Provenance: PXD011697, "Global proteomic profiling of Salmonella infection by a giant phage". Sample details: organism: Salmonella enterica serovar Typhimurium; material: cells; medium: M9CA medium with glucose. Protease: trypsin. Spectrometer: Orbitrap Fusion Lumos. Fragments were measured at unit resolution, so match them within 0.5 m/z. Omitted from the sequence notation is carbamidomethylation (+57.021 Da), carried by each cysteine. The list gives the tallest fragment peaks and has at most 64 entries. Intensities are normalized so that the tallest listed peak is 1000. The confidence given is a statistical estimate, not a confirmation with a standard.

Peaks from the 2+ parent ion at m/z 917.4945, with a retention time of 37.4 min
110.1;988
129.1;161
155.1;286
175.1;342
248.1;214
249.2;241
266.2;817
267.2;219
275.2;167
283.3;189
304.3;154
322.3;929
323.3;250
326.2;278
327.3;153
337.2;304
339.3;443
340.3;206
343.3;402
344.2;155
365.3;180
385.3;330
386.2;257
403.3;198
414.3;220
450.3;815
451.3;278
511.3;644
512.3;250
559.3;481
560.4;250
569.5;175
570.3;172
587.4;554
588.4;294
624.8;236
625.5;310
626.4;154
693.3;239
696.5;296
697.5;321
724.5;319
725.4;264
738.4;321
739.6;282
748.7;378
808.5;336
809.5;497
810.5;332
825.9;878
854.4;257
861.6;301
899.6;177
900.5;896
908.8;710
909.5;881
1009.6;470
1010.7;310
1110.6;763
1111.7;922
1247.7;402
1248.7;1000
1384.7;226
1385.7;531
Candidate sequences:
* IAHQHHTTVALNPAPAR, 99%
Chemical formula: C80H128N28O22 | Calculated monoisotopic mass: 1832.9758 Da | Mass error: -0.7 ppm | Backbone bonds with an ion: 12 of 16 | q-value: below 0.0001 | Neutral mass: 1832.974 Da | Stretches of unproven order: I1-H3, T8-V9, P15-A16
Ions assigned: immonium H (110.1); y1 (175.1); b3-H2O (304.3); b3 (322.3); y3-NH3 (326.2); y3 (343.3); y4 (414.3); b4 (450.3); b4 13C (451.3); y5 (511.3); y5 13C (512.3); a5 (559.3); b5-H2O (569.5); b5 (587.4); y6 (625.5); y6 13C (626.4); y13^2 (693.3); a6 (696.5); b6 (724.5); y7 (738.4); b7-NH3 (808.5); y8 (809.5); y8 13C (810.5); p-H2O^2 (908.8); y10 (1009.6); y10 13C (1010.7); y11 (1110.6); y12 (1247.7); y13 (1384.7)